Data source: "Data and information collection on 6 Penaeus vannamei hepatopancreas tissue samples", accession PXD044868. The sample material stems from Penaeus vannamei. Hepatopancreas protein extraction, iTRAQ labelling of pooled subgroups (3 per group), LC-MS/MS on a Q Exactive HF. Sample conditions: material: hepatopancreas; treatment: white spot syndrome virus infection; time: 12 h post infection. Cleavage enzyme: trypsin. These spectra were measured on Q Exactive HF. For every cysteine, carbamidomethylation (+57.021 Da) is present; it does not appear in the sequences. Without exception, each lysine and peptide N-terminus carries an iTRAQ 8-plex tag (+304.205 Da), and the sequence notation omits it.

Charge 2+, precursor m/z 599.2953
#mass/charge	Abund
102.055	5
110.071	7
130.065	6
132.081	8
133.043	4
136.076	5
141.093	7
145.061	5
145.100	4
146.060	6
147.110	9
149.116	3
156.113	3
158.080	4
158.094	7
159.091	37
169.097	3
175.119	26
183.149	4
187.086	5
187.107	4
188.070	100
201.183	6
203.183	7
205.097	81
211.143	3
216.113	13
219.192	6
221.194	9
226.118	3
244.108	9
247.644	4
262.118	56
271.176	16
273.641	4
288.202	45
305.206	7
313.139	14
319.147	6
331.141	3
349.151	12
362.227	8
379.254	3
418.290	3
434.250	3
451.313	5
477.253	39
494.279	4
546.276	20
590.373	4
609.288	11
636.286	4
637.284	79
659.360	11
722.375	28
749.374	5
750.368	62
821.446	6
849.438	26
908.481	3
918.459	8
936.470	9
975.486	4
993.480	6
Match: DLGCVSGW [fairly high, 95%]
Calculated monoisotopic mass: 1196.5803 Da | Bond coverage: 4 of 7 | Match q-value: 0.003 | Organism: Penaeus vannamei | Specificity: one end was not made by the enzyme | Residues whose order the peaks leave open: D1-C4
Labelled peaks:
- 133.043: imm. C(cam)
- 159.091: imm. W
- 187.086: y1-H2O
- 205.097: y1
- 244.108: y2-H2O
- 262.118: y2
- 331.141: y3-H2O
- 349.151: y3
- 722.375: a4
- 750.368: b4
- 821.446: a5
- 849.438: b5
- 908.481: a6
- 918.459: b6-H2O
- 936.470: b6
- 975.486: b7-H2O
- 993.480: b7